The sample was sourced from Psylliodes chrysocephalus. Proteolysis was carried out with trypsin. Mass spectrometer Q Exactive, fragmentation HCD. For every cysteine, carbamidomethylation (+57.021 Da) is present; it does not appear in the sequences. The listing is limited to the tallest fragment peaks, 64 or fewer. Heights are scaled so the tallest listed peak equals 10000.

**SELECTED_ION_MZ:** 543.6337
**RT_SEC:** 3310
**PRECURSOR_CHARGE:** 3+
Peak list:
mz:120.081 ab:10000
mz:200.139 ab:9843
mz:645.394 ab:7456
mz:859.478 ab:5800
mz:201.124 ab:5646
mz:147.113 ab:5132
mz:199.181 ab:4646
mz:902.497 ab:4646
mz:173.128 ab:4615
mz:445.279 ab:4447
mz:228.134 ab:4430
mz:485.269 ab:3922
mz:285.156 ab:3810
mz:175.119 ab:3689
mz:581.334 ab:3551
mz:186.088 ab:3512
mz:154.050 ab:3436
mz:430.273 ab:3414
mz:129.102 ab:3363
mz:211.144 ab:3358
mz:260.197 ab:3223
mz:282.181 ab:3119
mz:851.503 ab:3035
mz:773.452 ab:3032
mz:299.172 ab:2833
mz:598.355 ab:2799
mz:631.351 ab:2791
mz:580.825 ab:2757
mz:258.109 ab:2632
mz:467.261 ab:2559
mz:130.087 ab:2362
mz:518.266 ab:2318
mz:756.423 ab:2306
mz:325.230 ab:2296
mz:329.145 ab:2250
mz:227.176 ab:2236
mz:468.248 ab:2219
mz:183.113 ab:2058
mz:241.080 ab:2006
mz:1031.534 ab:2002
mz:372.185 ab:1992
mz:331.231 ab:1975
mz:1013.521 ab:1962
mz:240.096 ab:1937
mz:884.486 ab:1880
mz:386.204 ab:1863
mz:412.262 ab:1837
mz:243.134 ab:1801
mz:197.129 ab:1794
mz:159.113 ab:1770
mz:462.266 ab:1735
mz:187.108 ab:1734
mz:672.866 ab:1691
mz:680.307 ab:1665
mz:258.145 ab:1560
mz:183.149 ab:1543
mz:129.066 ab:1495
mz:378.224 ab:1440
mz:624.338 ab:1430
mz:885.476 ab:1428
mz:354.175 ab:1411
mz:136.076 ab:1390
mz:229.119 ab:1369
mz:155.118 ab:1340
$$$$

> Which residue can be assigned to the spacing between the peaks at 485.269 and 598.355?
The gap is 113.086, which matches leucine or isoleucine (L/I), residue mass 113.084.

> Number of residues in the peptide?
15 residues long.

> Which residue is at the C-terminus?
Lysine, i.e. K.

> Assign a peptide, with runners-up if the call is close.
LSVANIEEQTVNAIK 99%

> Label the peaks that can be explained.
129.102 → y_1-H2O
130.087 → y_1-NH3
147.113 → y_1
173.128 → a_2
183.113 → b_2-H2O
201.124 → b_2
258.145 → internal SVA
260.197 → y_2
282.181 → b_3-H2O
285.156 → internal VAN
299.172 → internal ANI
331.231 → y_3
378.224 → y_7-H2O 2+
386.204 → internal TVNA
445.279 → y_4
467.261 → b_5-H2O
468.248 → b_5-NH3
485.269 → b_5
581.334 → b_6-NH3
598.355 → b_6
645.394 → y_6
756.423 → y_7-NH3
773.452 → y_7
884.486 → y_8-H2O
885.476 → y_8-NH3
902.497 → y_8
1013.521 → y_9-H2O
1031.534 → y_9

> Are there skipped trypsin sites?
No missed cleavages.

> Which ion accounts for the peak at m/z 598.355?
m/z 598.355 is assigned as b_6, that is, the first 6 residues (LSVANI), charge 1+.

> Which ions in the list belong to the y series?
y1, y2, y3, y4, y6, y7, y8 and y9.